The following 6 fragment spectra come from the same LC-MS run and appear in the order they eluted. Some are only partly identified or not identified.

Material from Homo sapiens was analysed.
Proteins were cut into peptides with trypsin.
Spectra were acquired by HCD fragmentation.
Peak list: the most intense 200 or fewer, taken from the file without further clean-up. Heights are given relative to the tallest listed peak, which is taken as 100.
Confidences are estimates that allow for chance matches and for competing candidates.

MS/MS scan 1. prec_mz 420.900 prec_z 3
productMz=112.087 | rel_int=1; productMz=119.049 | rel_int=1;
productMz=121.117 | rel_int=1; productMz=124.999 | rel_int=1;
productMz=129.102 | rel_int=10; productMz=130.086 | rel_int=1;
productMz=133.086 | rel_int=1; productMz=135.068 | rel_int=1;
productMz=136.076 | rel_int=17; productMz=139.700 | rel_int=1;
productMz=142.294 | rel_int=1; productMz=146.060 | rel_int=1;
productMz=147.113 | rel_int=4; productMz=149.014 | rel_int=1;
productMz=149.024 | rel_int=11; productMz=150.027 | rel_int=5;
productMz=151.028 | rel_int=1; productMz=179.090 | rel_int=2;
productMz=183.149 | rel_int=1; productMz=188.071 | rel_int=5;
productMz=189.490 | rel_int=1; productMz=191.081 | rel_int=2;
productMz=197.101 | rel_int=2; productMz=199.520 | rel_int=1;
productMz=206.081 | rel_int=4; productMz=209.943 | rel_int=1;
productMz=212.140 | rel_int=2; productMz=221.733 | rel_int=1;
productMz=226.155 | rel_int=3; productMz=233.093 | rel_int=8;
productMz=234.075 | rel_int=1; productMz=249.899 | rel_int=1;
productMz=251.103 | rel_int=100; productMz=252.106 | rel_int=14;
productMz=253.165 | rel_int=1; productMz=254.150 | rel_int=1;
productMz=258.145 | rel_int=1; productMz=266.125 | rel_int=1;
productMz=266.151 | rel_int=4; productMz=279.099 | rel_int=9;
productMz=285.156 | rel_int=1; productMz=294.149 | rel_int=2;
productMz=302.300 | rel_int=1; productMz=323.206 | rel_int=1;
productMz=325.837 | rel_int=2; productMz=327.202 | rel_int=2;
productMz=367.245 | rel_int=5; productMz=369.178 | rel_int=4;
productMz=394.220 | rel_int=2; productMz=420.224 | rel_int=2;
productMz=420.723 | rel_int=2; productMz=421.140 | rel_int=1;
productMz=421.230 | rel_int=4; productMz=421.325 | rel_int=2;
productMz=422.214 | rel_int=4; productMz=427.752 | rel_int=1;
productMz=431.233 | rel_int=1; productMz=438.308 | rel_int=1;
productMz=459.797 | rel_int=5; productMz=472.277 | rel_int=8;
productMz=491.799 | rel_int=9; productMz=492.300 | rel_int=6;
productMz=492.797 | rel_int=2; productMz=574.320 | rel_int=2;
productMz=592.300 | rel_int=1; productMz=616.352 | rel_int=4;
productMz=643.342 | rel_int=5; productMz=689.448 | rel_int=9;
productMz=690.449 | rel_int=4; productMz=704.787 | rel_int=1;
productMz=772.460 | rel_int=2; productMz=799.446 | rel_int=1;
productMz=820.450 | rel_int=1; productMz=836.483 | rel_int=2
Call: DYPLRPPKM[Oxidation]K
Est. probability: 90%
Could also be: -
Share of listed intensity explained: 65%
Taxon: Homo sapiens
Measured neutral mass: 1259.678 Da
Peak identities:
- a2, 251.103
- imm Y, 136.076
- a2 13C, 252.106
- y1-H2O, 129.102
- int(PLRPPK), 689.448
- y8²⁺, 491.799
- b2, 279.099
- y8²⁺ 13C, 492.300
- int(PLR), 367.245
- y8-CH4SO²⁺, 459.797
- y1, 147.113
- int(PLRPPK) 13C, 690.449
- y5, 616.352
- int(PK), 226.155
- y2, 294.149
- y8²⁺ 13C2, 492.797
- y6, 772.460
- y1-NH3, 130.086
- imm R-NH3, 112.087

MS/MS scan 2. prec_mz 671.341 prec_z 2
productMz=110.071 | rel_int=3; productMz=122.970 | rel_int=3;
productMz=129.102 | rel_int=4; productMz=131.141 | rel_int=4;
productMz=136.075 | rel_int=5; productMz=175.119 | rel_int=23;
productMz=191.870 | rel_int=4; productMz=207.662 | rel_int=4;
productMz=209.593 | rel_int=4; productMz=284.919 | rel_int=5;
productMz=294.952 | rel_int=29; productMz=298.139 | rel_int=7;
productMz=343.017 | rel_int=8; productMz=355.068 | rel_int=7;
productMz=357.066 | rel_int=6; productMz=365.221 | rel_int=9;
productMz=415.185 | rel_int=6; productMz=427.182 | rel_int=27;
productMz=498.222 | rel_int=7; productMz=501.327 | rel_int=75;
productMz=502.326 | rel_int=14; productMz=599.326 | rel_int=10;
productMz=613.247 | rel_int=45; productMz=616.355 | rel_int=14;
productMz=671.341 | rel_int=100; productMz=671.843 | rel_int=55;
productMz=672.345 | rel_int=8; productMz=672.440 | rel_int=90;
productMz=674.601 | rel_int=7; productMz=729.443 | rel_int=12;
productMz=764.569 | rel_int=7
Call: [Carbamyl]-WLRNIDYYR
Est. probability: 60%
Could also be: -
Measured neutral mass: 1340.667 Da
Peak identities:
- precursor²⁺, 671.341
- precursor²⁺ 13C, 671.843
- y1, 175.119
- precursor²⁺ 13C2, 672.345
- imm Y, 136.075

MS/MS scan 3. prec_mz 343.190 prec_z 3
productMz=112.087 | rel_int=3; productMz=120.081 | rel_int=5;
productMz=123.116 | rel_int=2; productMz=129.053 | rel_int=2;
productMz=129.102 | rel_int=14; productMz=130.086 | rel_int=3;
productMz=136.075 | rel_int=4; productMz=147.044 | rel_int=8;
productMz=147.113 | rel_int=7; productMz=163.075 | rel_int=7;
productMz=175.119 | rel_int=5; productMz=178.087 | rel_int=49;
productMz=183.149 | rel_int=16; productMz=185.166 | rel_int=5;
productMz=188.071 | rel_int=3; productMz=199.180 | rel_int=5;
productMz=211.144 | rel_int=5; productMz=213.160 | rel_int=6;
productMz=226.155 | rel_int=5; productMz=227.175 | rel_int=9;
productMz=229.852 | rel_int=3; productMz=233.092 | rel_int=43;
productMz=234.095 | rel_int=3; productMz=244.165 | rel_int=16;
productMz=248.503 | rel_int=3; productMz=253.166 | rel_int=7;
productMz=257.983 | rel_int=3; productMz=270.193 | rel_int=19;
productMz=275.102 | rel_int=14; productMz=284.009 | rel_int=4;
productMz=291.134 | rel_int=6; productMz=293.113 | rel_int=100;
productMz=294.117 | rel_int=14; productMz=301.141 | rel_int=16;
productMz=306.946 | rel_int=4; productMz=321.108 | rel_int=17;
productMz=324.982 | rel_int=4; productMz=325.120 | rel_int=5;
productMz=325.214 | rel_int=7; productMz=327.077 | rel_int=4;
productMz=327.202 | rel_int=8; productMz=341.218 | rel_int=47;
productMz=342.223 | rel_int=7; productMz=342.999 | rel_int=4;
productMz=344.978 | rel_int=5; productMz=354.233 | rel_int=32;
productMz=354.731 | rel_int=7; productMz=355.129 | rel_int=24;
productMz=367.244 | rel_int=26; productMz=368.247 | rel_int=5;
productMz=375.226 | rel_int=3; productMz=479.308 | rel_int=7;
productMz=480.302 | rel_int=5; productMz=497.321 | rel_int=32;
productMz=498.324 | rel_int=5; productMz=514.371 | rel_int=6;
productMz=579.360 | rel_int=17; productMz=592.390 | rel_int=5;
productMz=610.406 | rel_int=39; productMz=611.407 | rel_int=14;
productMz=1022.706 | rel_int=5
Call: [Acetyl]-DYPLRPPK
Est. probability: 99%
Could also be: -
Share of listed intensity explained: 59%
Taxon: Homo sapiens
Measured neutral mass: 1026.548 Da
Peak identities:
- a2, 293.113
- y3, 341.218
- y5, 610.406
- y4, 497.321
- y6²⁺, 354.233
- int(PLR), 367.244
- int(LR), 270.193
- b2, 321.108
- int(PL-CO), 183.149
- y2, 244.165
- y5 13C, 611.407
- y1-H2O, 129.102
- a2 13C, 294.117
- y4-H2O, 479.308
- y3 13C, 342.223
- y6²⁺ 13C, 354.731
- y1, 147.113
- int(PL), 211.144
- y2-H2O, 226.155
- y4 13C, 498.324
- int(PLR) 13C, 368.247
- imm Y, 136.075
- imm R-NH3, 112.087
- y1-NH3, 130.086

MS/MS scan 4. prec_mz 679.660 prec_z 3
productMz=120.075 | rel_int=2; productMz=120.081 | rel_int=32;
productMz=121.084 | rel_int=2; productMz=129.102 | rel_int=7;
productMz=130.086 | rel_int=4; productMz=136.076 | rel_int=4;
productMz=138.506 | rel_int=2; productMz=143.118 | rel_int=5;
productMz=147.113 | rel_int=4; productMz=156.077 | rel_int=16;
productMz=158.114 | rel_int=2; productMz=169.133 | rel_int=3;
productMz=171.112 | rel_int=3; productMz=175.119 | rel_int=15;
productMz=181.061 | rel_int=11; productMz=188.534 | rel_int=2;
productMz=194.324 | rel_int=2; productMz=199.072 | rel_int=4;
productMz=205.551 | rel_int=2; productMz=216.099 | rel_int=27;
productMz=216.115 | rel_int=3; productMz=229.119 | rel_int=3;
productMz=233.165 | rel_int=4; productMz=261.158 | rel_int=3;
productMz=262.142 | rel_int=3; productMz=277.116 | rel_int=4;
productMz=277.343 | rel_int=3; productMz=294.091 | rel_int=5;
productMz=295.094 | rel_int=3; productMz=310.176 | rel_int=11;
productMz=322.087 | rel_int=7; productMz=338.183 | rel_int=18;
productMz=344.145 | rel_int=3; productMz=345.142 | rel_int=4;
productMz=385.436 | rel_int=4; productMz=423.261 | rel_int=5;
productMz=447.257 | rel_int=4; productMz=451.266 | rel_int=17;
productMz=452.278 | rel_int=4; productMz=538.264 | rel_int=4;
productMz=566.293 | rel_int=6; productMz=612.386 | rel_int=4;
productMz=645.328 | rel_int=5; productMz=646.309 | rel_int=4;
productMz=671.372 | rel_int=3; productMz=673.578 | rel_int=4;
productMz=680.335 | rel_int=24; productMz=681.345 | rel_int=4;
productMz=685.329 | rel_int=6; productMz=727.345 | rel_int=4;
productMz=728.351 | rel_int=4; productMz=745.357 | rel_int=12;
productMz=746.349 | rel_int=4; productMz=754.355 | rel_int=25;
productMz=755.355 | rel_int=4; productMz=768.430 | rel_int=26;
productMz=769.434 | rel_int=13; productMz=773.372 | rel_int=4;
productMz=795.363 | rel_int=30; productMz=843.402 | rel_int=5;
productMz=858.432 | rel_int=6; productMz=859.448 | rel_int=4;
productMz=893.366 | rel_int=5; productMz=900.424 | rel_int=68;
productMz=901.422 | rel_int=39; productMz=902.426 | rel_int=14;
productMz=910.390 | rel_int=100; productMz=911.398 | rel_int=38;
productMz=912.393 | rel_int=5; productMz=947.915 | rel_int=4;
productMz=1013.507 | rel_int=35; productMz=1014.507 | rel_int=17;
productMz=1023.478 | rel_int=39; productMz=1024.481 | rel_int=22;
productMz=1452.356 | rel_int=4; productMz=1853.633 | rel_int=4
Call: [Acetyl]-NPVEGFSAGLIDDNDLYR
Est. probability: 90%
Could also be: -
Share of listed intensity explained: 42%
Taxon: Homo sapiens
Measured neutral mass: 2035.958 Da
Peak identities:
- y7, 910.390
- y8, 1023.478
- y7 13C, 911.398
- imm F, 120.081
- y6, 795.363
- int(SAG), 216.099
- y8 13C, 1024.481
- y2, 338.183
- y3, 451.266
- y1, 175.119
- y4, 566.293
- y7 13C2, 912.393
- y7-NH3, 893.366
- imm Y, 136.076
- int(IDD), 344.145
- imm F 13C, 121.084

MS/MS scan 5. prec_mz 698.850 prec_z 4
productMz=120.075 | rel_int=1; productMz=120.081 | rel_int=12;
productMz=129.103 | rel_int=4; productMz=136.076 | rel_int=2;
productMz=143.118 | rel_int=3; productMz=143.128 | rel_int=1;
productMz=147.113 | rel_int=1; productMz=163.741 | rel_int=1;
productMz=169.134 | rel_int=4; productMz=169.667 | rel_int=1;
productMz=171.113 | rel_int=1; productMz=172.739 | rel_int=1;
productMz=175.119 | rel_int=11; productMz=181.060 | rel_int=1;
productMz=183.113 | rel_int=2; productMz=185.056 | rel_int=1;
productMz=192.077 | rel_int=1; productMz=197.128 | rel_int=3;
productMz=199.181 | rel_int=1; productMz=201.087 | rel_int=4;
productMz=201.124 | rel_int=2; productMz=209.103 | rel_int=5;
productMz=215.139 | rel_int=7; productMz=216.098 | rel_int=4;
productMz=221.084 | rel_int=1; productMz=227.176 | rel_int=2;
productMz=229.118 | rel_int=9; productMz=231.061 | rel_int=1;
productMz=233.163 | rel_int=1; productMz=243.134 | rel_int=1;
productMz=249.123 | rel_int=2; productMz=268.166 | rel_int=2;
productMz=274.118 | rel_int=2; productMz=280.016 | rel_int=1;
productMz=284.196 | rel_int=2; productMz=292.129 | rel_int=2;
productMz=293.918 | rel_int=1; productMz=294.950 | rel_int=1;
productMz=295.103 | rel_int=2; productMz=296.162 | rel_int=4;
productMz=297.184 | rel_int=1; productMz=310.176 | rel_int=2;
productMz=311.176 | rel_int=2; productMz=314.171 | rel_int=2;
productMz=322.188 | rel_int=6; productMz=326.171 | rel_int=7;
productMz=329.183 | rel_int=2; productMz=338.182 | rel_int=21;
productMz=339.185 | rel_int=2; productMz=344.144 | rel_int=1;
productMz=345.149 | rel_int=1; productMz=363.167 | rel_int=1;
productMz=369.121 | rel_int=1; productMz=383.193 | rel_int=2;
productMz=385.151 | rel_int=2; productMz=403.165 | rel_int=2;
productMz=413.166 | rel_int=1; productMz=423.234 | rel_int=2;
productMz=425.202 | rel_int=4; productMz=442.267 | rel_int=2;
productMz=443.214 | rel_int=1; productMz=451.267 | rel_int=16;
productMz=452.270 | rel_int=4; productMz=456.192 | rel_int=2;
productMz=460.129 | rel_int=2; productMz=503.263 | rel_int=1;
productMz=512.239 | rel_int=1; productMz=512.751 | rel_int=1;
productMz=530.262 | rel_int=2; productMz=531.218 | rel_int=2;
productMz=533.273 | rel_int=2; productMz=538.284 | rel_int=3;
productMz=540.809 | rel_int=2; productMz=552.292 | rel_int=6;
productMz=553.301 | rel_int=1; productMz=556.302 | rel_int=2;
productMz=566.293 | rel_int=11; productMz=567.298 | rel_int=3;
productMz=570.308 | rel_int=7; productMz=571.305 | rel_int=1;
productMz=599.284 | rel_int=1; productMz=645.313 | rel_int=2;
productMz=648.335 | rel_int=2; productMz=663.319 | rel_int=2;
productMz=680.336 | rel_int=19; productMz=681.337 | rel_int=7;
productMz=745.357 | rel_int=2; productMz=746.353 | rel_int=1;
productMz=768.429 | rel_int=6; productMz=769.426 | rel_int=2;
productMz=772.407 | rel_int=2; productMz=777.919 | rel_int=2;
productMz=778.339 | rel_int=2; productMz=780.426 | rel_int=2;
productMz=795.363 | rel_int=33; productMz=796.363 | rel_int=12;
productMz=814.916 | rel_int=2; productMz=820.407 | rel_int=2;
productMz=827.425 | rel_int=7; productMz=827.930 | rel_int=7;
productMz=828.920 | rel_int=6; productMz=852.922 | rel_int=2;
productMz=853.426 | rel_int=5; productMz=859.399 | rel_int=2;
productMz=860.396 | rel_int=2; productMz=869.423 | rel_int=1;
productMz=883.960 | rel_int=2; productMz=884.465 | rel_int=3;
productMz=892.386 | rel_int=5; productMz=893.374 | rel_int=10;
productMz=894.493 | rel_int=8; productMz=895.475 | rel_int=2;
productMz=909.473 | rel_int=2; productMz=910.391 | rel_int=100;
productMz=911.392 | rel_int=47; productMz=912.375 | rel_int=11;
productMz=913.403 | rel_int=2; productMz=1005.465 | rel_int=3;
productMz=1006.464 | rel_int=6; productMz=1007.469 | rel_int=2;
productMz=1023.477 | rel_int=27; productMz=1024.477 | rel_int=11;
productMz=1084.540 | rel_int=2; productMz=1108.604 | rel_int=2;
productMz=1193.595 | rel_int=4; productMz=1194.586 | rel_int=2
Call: Q[Deamidated]LAELNKNPVEGFSAGLIDDNDLYR
Est. probability: 99%
Could also be: -
Share of listed intensity explained: 70%
Taxon: Homo sapiens
Measured neutral mass: 2791.371 Da
Peak identities:
- y7, 910.391
- y7 13C, 911.392
- y6, 795.363
- y8, 1023.477
- y2, 338.182
- y5, 680.336
- y3, 451.267
- imm F, 120.081
- y6 13C, 796.363
- y4, 566.293
- y8 13C, 1024.477
- y1, 175.119
- int(VE), 229.118
- y5 13C, 681.337
- a2, 215.139
- int(PVE), 326.171
- b16²⁺, 828.920
- y7-H2O, 892.386
- y3 13C, 452.270
- int(AE), 201.087
- b4-H2O, 425.202
- int(SAG), 216.098
- b3-H2O, 296.162
- int(PV-CO), 169.134
- int(PV), 197.128
- y8-H2O, 1005.465
- y4 13C, 567.298
- b5-H2O, 538.284
- int(GL-CO), 143.118
- imm Y, 136.076
- b16-NH3²⁺, 820.407
- int(PVEG), 383.193
- b5, 556.302
- int(GFS-H2O), 274.118
- y6-NH3, 778.339
- b10, 1108.604
- int(GLI), 284.196
- int(PVEGF), 530.262
- int(VE-CO), 201.124
- b3, 314.171
- b7-H2O, 780.426
- int(SAGL), 329.183
- int(DDND), 460.129
- int(GFS), 292.129
- y2 13C, 339.185
- int(LI), 227.176
- b2, 243.134
- b4, 443.214
- int(LI-CO), 199.181
- y8²⁺, 512.239
- int(GL), 171.113
- int(IDD), 344.144
- int(DD), 231.061
- int(GFSA), 363.167

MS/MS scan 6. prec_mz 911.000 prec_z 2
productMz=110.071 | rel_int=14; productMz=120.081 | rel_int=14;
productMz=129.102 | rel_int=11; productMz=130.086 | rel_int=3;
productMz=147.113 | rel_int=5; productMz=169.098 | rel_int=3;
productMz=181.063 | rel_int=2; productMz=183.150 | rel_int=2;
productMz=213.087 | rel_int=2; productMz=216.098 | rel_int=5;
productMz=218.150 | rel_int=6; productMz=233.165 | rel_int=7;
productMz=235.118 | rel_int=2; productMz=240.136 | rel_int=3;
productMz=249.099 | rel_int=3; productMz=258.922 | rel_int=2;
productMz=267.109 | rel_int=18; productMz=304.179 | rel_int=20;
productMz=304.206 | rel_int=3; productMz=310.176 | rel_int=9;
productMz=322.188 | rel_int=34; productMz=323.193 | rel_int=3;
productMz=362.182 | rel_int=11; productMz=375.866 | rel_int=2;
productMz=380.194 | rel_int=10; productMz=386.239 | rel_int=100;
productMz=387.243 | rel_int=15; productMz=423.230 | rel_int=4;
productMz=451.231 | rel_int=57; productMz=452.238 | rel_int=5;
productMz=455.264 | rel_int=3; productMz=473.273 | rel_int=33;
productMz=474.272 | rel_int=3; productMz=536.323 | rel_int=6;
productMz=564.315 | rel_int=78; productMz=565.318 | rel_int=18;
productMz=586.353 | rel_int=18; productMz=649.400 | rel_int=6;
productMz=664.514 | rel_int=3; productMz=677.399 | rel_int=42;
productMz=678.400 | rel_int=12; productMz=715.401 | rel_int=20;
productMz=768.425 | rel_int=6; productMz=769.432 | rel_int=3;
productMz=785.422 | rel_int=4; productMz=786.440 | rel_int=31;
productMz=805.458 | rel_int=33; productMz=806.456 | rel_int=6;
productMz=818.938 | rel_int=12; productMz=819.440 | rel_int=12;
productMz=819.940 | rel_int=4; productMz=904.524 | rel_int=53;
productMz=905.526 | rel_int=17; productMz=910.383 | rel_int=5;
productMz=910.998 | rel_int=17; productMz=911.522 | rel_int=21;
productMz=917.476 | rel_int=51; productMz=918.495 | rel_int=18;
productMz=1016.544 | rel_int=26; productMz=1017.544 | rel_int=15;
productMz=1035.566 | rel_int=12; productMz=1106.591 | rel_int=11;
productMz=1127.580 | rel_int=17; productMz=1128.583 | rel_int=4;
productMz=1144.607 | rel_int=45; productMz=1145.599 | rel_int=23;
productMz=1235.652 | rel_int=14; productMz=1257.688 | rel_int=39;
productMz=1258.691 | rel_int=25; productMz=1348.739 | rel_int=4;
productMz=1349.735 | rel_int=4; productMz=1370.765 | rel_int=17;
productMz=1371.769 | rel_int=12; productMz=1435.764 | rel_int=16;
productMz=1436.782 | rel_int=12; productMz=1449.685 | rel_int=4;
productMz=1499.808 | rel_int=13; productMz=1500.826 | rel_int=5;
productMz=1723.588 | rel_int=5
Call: AIHELIQVMAELSPAAK
Est. probability: 99%
Could also be: -
Share of listed intensity explained: 87%
Taxon: Homo sapiens
Measured neutral mass: 1819.985 Da
Peak identities:
- y4, 386.239
- b5, 564.315
- b4, 451.231
- b8, 904.524
- y9, 917.476
- y11, 1144.607
- b6, 677.399
- y12, 1257.688
- b3, 322.188
- b7, 805.458
- y5, 473.273
- y8, 786.440
- y10, 1016.544
- y12 13C, 1258.691
- b3-H2O, 304.179
- y7, 715.401
- int(HE), 267.109
- b5 13C, 565.318
- y6, 586.353
- precursor²⁺, 910.998
- y13, 1370.765
- b8 13C, 905.526
- y11-NH3, 1127.580
- b13, 1435.764
- y10 13C, 1017.544
- y4 13C, 387.243
- b11, 1235.652
- imm H, 110.071
- y14, 1499.808
- y15²⁺ 13C, 819.440
- y15²⁺, 818.938
- b6 13C, 678.400
- y13 13C, 1371.769
- b9, 1035.566
- b10, 1106.591
- int(IHE-H2O), 362.182
- y1-H2O, 129.102
- int(IHE), 380.194
- y8-H2O, 768.425
- a6, 649.400
- b7 13C, 806.456
- y2, 218.150
- a5, 536.323
- y1, 147.113
- b4 13C, 452.238
- y11-NH3 13C, 1128.583
- b12 13C, 1349.735
- b12, 1348.739
- y15²⁺ 13C2, 819.940
- y5 13C, 474.272
- int(PA), 169.098
- y8-H2O 13C, 769.432
- b3 13C, 323.193
- y5-H2O, 455.264
- int(HE-H2O), 249.099
- y1-NH3, 130.086
- int(PAA), 240.136